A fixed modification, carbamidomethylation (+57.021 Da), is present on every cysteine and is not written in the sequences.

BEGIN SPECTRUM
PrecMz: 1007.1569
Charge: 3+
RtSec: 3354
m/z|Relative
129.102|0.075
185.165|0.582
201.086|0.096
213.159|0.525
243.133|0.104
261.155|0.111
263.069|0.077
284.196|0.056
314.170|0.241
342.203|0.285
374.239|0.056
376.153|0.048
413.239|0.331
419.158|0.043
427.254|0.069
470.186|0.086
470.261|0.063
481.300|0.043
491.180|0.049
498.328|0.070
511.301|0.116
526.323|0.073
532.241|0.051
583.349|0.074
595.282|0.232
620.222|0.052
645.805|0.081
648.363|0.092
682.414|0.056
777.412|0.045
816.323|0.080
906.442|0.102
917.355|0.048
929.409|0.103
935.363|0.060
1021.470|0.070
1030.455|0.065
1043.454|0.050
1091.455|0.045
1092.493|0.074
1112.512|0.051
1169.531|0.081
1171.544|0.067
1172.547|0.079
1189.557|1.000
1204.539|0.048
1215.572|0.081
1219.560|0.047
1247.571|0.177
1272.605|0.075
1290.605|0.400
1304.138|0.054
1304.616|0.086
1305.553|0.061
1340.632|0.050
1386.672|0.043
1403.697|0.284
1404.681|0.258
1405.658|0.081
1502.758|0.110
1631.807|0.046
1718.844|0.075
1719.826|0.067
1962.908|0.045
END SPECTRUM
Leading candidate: VLEALGVDM[Oxidation]IDESEVLTPADEEHHINK
Confidence: high, 99%
Chemical formula: C129H207N33O48S; Monoisotopic mass: 3018.4492 Da; Bond coverage: 21 of 26; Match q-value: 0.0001; Precursor neutral mass: 3018.449 Da; Order not fixed by the main ion series: V1-L2, D8-I10, D11-E12, N26-K27
Ions assigned: 129.102: y1-H2O; 185.165: a2; 201.086: internal EA; 213.159: b2; 243.133: internal LE; 261.155: y2; 263.069: internal DM[Oxidation]; 314.170: internal LEA; 342.203: b3; 374.239: y3; 376.153: internal DM[Oxidation]I; 413.239: b4; 419.158: internal GVDM[Oxidation]; 427.254: internal LEAL; 491.180: internal DM[Oxidation]ID; 498.328: a5; 511.301: y4; 526.323: b5; 583.349: b6; 595.282: y10(2+); 645.805: y11(2+); 648.363: y5; 682.414: b7; 777.412: y6; 906.442: y7; 1021.470: y8; 1092.493: y9; 1169.531: y20(2+); 1171.544: y10-H2O; 1172.547: y10-NH3; 1189.557: y10; 1215.572: y22-CH4SO(2+); 1247.571: y22(2+); 1272.605: y11-H2O; 1290.605: y11; 1386.672: y12-NH3; 1403.697: y12; 1502.758: y13; 1631.807: y14; 1718.844: y15; 1962.908: y17

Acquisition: The peptides result from digestion with trypsin. Setup: Orbitrap Exploris 480, HCD.